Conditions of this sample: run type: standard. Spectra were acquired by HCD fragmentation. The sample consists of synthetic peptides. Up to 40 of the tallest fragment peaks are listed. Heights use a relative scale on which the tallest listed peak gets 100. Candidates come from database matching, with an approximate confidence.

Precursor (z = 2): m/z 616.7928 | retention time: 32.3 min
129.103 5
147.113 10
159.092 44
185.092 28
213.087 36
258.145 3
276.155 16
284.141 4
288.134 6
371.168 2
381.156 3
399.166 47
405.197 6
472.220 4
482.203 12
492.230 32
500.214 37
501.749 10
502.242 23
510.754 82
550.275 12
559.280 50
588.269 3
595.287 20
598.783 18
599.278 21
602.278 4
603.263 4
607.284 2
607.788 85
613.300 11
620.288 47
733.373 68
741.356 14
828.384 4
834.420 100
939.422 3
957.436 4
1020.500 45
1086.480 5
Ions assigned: {"147.113": "y1 +K", "276.155": "y2 +E", "405.197": "y3 +E", "492.230": "y4 +S", "620.288": "y5 +Q", "733.373": "y6 +L", "834.420": "y7 +T", "1020.500": "y8 +W", "510.754": "y8(2+)", "559.280": "y9(2+) +P", "213.087": "b2 +DP", "399.166": "b3 +W", "500.214": "b4 +T", "613.300": "b5 +L", "741.356": "b6 +Q", "828.384": "b7 +S", "957.436": "b8 +E", "1086.480": "b9 +E", "129.103": "y1-H2O", "258.145": "y2-H2O", "602.278": "y5-H2O", "603.263": "y5-NH3", "501.749": "y8-H2O(2+)", "502.242": "y8-NH3(2+)", "550.275": "y9-H2O(2+)", "381.156": "b3-H2O", "482.203": "b4-H2O", "595.287": "b5-H2O", "939.422": "b8-H2O", "185.092": "a2", "371.168": "a3", "472.220": "a4", "607.788": "precursor-H2O(2+)", "284.141": "int(PW)", "288.134": "int(WT)", "159.092": "imm(W)"}
Peptide: DPWTLQSEEK - almost certain
Modified residues: none | Formula: C54H81N13O20 | Mass error: -0.8 ppm | Matched intensity: 95% | Bonds covered: 9 of 9 | Residues whose order the peaks leave open: none